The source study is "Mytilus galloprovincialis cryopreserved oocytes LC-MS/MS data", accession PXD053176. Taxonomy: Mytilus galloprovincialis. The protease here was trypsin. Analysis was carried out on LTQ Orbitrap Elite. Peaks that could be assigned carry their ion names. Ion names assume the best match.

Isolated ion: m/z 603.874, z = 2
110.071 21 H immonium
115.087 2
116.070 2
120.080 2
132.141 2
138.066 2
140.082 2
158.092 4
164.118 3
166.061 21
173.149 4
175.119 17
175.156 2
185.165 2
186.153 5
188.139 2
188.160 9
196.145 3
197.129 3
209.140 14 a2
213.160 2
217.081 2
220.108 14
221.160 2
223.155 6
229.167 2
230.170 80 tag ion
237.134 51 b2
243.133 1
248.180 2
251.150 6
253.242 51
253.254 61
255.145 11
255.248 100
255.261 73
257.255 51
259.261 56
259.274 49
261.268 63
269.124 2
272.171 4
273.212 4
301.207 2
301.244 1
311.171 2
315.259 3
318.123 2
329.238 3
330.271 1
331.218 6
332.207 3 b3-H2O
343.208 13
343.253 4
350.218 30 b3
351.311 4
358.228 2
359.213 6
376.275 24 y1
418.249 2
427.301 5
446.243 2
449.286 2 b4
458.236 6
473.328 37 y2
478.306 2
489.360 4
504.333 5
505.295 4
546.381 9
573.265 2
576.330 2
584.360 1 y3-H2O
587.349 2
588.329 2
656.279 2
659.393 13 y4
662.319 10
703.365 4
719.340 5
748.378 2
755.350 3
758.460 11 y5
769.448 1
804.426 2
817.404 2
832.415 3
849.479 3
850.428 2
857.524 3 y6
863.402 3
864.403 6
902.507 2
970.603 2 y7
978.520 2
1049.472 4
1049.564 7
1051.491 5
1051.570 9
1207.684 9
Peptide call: VHLVVGEPK[TMT6plex] (almost certain, 99%)
Modified residues: a TMT 6/10/11-plex tag on K9 | Molecular formula: C53[13C]4H96N13[15N]O14 | Theoretical neutral mass: 1205.7335 Da | Matched intensity: 26% | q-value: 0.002 | Protein match: Filamin (MGAL_10B000650, A0A8B6DL76) | Protein positions: 1655-1663 | Precursor neutral mass: 1205.733 Da